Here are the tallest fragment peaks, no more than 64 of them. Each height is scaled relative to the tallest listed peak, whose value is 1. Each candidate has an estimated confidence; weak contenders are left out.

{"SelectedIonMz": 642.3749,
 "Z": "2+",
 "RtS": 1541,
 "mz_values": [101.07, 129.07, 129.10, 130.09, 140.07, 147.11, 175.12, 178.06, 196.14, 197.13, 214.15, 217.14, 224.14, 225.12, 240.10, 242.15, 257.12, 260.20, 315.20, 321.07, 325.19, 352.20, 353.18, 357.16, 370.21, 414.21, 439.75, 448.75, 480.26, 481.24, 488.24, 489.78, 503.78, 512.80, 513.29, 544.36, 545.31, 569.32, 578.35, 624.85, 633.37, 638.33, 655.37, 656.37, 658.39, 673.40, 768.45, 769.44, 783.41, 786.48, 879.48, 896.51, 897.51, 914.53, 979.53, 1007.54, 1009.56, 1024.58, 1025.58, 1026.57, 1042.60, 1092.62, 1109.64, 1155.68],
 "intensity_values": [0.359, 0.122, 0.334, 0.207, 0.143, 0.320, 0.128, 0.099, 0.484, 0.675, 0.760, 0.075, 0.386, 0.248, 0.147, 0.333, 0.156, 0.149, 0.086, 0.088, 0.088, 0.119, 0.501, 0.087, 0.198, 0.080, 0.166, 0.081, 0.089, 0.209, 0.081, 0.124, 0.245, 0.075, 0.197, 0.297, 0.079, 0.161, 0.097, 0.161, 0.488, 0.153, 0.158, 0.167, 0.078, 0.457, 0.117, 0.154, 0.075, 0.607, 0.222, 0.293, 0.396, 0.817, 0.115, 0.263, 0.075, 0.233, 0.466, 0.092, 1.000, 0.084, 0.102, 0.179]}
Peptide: QLQQIERQLK
Estimated probability: 0.99
Mods: none | Calculated monoisotopic mass: 1282.7357 Da | Mass error: -0.4 ppm | Intensity explained: 75% | Measured neutral mass: 1282.735 Da | Residues the ladder does not order: none
Ions assigned: 101.07 (a1) | 129.10 (y1-H2O) | 130.09 (y1-NH3) | 147.11 (y1) | 214.15 (a2) | 224.14 (b2-H2O) | 225.12 (b2-NH3) | 242.15 (b2) | 257.12 (int(QQ)) | 260.20 (y2) | 352.20 (b3-H2O) | 353.18 (b3-NH3) | 370.21 (b3) | 414.21 (int(ERQ)) | 439.75 (b7-H2O^2+) | 448.75 (b7^2+) | 480.26 (b4-H2O) | 481.24 (b4-NH3) | 503.78 (b8-H2O^2+) | 512.80 (y8-H2O^2+) | 513.29 (y8-NH3^2+) | 544.36 (y4) | 569.32 (b9^2+) | 578.35 (y9^2+) | 633.37 (precursor-H2O^2+) | 656.37 (y5-NH3) | 673.40 (y5) | 786.48 (y6) | 879.48 (b7-NH3) | 896.51 (b7) | 897.51 (y7-NH3) | 914.53 (y7) | 1007.54 (b8-NH3) | 1024.58 (y8-H2O) | 1025.58 (y8-NH3) | 1042.60 (y8) | 1155.68 (y9)

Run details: Conditions of this sample: run type: standard. Fragmentation | HCD. Origin: chemical peptide synthesis.